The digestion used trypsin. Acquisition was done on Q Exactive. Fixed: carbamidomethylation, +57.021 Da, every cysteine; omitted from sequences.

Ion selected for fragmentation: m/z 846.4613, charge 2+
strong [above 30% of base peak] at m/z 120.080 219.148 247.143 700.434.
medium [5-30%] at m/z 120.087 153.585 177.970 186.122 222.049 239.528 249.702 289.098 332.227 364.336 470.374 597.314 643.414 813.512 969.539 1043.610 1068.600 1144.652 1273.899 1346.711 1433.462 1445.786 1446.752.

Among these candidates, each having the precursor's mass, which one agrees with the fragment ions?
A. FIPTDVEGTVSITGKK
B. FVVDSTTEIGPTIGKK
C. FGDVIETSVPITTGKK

B = FVVDSTTEIGPTIGKK.

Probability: 99%
Marked peaks: [(332.227, "y3 +GKK"), (643.414, "y6 +PTI"), (700.434, "y7 +G"), (813.512, "y8 +I"), (1043.610, "y10 +TE"), (1144.652, "y11 +T"), (1346.711, "y13 +DS"), (1445.786, "y14 +V"), (247.143, "b2 +FV"), (219.148, "a2"), (186.122, "GK internal"), (120.080, "Imm-F")]